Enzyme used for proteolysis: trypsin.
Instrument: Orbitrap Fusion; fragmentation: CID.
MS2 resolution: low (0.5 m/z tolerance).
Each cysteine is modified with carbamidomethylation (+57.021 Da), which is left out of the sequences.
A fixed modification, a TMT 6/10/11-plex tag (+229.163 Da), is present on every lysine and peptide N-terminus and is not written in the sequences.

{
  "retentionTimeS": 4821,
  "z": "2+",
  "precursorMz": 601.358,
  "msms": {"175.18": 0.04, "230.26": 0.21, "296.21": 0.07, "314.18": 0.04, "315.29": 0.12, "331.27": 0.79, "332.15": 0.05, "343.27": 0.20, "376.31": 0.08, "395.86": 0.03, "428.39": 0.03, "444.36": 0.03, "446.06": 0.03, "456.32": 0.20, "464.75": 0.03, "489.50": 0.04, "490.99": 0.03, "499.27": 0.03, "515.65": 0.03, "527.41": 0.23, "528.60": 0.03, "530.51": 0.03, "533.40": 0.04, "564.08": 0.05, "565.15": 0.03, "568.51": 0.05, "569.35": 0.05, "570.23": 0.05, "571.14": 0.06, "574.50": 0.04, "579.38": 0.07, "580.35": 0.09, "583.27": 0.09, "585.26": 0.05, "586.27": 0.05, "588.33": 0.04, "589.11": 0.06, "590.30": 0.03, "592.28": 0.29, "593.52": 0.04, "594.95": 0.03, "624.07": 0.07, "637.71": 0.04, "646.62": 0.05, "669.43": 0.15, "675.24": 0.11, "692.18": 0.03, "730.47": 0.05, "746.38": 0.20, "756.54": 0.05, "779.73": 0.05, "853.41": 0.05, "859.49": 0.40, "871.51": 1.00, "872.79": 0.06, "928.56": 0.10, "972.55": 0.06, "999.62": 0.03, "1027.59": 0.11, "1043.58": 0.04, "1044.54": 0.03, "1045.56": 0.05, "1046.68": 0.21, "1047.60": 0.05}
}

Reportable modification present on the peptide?
No, none to report.

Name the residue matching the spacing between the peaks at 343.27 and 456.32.
For a gap of 113.05, the match is leucine or isoleucine (L/I), with residue mass 113.08.

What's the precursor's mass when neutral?
1200.701 Da; that is (m/z − 1.00728) times 2.

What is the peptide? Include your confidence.
ILAAASDGVR
P(correct): 0.99

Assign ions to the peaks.
871.51 is b7 | 331.27 is y3 | 859.49 is y9 | 592.28 is p-H2O++ | 527.41 is b3 | 343.27 is b1 | 746.38 is y8 | 456.32 is b2 | 669.43 is b5 | 315.29 is a1 | 1027.59 is b9 | 675.24 is y7 | 928.56 is b8 | 580.35 is b4-H2O | 853.41 is b7-H2O | 756.54 is b6 | 175.18 is y1 | 314.18 is y3-NH3 | 533.40 is y5 | 999.62 is a9 | 528.60 is b3 isotope | 428.39 is a2

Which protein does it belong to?
DDB1-CUL4 associated factor (PAPYR_8377, A0ABQ8UG83), residues 351 to 360.